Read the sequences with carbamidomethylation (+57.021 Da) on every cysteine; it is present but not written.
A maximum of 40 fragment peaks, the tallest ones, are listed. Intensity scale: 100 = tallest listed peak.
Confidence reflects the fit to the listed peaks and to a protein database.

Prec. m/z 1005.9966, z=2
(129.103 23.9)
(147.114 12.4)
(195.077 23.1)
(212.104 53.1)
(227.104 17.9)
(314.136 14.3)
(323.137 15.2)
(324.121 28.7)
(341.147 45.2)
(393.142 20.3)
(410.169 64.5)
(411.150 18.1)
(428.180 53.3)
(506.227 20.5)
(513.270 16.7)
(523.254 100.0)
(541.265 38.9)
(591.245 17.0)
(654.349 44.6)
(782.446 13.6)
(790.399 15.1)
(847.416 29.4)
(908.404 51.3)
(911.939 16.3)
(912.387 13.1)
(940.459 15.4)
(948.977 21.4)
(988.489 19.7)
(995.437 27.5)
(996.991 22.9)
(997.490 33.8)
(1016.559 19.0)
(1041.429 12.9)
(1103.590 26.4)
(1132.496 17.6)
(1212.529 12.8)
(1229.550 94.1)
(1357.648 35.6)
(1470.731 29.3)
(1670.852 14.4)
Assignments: 195.077 b2-17 | 212.104 b2 | 227.104 int. PQ(deam) | 314.136 int. PQ(deam)S | 323.137 b3-18 | 324.121 b3-17 | 341.147 b3 | 393.142 int. YND | 410.169 b4-18 | 411.150 b4-17 | 428.180 b4 | 513.270 a5 | 523.254 b5-18 | 541.265 b5 | 591.245 int. PTYND | 654.349 b6 | 782.446 b7 | 847.416 b15^2+ | 908.404 y8 | 911.939 b16^2+ | 940.459 b17^2+ | 948.977 y17^2+ | 995.437 y9 | 996.991 parent-18^2+ | 997.490 parent-17^2+ | 1016.559 b9 | 1103.590 b10 | 1132.496 y10 | 1212.529 y11-17 | 1229.550 y11 | 1357.648 y12 | 1470.731 y13 | 1670.852 y15
Possible sequences:
* NPQ(deam)SILKPHSPTYNDEGL	99%
Elemental formula: C88H135N23O31
Monoisotopic mass: 2009.9694 Da
Share of listed intensity explained: 90%
Neutral mass: 2009.979 Da

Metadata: The sample comes from Homo sapiens. The data were collected using HCD fragmentation.